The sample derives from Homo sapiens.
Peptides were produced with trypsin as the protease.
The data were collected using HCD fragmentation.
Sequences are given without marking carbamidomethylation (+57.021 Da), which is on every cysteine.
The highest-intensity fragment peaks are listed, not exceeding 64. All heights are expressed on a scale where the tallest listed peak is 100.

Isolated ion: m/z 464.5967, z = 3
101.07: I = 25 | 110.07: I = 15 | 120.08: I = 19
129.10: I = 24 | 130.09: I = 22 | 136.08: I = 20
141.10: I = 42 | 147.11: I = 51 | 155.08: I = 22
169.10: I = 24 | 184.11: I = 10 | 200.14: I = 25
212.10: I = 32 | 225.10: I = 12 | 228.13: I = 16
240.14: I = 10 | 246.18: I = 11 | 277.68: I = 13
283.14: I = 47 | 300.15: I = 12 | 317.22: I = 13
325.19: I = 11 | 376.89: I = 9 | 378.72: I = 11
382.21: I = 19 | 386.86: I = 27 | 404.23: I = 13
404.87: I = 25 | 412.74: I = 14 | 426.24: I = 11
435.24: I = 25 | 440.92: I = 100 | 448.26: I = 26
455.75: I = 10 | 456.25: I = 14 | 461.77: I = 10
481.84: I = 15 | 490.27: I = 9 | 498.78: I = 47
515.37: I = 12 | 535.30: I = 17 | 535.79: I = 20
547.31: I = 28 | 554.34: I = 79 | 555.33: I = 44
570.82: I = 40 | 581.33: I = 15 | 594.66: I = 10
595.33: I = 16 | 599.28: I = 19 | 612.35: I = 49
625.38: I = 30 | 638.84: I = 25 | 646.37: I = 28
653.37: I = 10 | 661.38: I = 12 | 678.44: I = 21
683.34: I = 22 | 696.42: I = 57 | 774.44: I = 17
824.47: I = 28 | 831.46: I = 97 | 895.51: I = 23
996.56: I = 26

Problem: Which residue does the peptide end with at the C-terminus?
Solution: K = lysine.

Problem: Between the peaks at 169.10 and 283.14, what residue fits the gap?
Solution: The two peaks differ by 114.04; this matches asparagine (N), residue mass 114.04.

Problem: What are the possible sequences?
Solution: APNLTAQAAPRGPK, probability 0.99

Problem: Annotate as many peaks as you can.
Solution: 101.07 immonium Q; 129.10 y1-18; 130.09 y1-17; 141.10 a2; 147.11 y1; 155.08 int GP; 169.10 b2; 184.11 int PN-28; 200.14 int NL-28; 212.10 int PN; 228.13 int NL; 240.14 int AAP; 277.68 y5^2+; 283.14 b3; 325.19 int PNL; 404.23 y8-17^2+; 412.74 y8^2+; 440.92 y13^3+; 448.26 y9^2+; 490.27 y10-17^2+; 498.78 y10^2+; 554.34 y5; 555.33 y11^2+; 612.35 y12^2+; 625.38 y6; 696.42 y7; 824.47 y8; 895.51 y9; 996.56 y10